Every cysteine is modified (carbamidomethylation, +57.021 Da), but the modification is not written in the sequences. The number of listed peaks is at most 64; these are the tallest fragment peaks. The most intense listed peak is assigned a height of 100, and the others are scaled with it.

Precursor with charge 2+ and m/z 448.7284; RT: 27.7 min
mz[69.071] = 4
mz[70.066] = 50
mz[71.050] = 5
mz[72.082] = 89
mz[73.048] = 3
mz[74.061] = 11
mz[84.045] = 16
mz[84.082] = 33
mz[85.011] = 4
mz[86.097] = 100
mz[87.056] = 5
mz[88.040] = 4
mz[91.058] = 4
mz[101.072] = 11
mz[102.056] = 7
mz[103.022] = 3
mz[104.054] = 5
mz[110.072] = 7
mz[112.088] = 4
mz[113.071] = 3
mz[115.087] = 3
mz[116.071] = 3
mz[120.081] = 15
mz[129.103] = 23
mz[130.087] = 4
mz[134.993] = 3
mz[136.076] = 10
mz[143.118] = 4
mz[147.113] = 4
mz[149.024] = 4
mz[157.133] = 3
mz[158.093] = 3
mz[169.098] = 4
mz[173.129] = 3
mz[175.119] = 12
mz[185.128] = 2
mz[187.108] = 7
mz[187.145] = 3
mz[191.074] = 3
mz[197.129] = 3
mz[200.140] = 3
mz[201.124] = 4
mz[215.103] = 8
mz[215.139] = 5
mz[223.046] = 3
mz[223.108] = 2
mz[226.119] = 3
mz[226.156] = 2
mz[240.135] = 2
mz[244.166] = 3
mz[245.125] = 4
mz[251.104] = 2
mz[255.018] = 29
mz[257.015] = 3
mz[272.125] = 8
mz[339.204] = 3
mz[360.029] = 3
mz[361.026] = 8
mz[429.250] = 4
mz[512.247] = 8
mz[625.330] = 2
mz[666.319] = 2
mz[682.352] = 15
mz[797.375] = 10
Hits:
1) VN[Deamidated]GLSYSR: 75%
Marked peaks: 175.119 [y(1)], 512.247 [y(4)], 625.330 [y(5)], 682.352 [y(6)], 797.375 [y(7)], 215.103 [b(2)], 272.125 [b(3)], 158.093 [y(1)-NH3], 245.125 [y(2)-NH3], 187.108 [a(2)], 173.129 [internal LS-CO], 201.124 [internal LS], 223.108 [internal SY-CO], 251.104 [internal SY], 72.082 [immonium V], 86.097 [immonium L/I], 112.088 [immonium R-NH3], 136.076 [immonium Y]

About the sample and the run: The proteins had been digested by trypsin. The instrument was Q Exactive HF, and the fragmentation method was HCD.